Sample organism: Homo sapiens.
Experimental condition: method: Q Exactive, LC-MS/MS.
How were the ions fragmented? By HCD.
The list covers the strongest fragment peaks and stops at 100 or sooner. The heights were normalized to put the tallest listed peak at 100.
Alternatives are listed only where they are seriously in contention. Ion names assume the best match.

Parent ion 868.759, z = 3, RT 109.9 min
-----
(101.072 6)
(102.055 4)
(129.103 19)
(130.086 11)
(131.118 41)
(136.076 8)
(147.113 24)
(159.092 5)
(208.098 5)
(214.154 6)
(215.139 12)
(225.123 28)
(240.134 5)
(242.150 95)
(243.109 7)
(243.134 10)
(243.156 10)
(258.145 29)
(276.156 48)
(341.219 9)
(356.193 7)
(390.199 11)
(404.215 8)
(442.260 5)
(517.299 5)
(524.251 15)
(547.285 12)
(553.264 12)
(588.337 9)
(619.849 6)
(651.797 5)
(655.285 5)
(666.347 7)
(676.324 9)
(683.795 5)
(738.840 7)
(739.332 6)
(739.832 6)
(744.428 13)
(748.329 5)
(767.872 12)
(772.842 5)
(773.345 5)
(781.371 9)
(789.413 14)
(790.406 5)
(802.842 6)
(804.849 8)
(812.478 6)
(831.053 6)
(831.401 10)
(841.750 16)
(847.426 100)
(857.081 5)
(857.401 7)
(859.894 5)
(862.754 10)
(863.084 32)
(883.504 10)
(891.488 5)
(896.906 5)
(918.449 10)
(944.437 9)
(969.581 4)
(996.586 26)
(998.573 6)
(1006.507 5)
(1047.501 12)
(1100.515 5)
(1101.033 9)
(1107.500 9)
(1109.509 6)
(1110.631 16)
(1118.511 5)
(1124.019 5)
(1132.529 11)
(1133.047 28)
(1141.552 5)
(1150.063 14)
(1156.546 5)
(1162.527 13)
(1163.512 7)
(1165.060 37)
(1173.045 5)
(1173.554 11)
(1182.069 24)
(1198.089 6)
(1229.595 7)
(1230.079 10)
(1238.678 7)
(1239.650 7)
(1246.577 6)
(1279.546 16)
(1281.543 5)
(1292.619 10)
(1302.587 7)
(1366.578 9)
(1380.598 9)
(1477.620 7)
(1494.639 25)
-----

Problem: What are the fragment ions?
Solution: 147.113 -> y1; 276.156 -> y2; 547.285 -> y4; 676.324 -> y5; 789.413 -> y6; 918.449 -> y7; 1047.501 -> y8; 524.251 -> y8++; 1162.527 -> y9; 655.285 -> y10++; 1366.578 -> y11; 683.795 -> y11++; 1494.639 -> y12; 804.849 -> y13++; 896.906 -> y15++; 1132.529 -> y19++; 1182.069 -> y20++; 242.150 -> b2; 341.219 -> b3; 442.260 -> b4; 883.504 -> b8; 996.586 -> b9; 1110.631 -> b10; 1238.678 -> b11; 619.849 -> b11++; 1165.060 -> b20++; 1229.595 -> b21++; 129.103 -> y1-H2O; 130.086 -> y1-NH3; 258.145 -> y2-H2O; 1302.587 -> y11-CH4SO; 651.797 -> y11-CH4SO++; 1477.620 -> y12-NH3; 772.842 -> y13-CH4SO++; 1124.019 -> y19-NH3++; 1150.063 -> y20-CH4SO++; 1173.045 -> y20-H2O++; 1173.554 -> y20-NH3++; 225.123 -> b2-NH3; 1156.546 -> b20-NH3++; 214.154 -> a2; 847.426 -> prec-CH4SO+++; 862.754 -> prec-H2O+++; 863.084 -> prec-NH3+++; 215.139 -> int EL-CO; 243.109 -> int NQ; 243.134 -> int EL; 356.193 -> int INQ; 101.072 -> immonium Q; 102.055 -> immonium E; 773.345 -> y13-CH4SO++ iso1

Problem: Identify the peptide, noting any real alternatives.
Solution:
  LQVTVRDAINQGM(+15.99)DEELERDEK (secure, 99%)